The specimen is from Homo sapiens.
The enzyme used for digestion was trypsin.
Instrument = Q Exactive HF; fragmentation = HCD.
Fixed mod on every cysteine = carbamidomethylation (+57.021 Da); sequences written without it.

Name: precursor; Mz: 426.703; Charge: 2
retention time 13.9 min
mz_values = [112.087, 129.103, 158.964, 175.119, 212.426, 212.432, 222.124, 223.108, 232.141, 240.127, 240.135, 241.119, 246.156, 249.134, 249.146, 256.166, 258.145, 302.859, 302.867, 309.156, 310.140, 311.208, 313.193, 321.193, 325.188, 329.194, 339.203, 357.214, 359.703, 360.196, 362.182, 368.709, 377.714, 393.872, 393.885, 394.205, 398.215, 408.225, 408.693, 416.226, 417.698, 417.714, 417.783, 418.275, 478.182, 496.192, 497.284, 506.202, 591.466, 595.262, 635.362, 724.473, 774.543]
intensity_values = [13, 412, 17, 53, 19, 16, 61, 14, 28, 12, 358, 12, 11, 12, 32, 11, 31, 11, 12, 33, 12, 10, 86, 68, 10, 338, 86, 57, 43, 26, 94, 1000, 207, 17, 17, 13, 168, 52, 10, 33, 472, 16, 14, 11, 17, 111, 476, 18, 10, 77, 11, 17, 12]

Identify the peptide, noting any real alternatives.
EKVS[Phospho]PGR
Posterior probability: 0.99

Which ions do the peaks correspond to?
497.284  y5-H3PO4
417.698  parent-H2O²⁺
240.135  b2-H2O
329.194  y3
377.714  parent-H3PO4²⁺
398.215  y4-H3PO4
496.192  y4
362.182  y6²⁺
313.193  y6-H3PO4²⁺
339.203  b3-H2O
595.262  y5
357.214  b3
175.119  y1
249.146  y5-H3PO4²⁺
258.145  b2
232.141  y2
506.202  b4-H2O
478.182  y4-H2O
112.087  R-NH3 immonium
241.119  b2-NH3

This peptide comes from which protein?
Huntingtin (HTT, P42858), residues 2931 to 2937.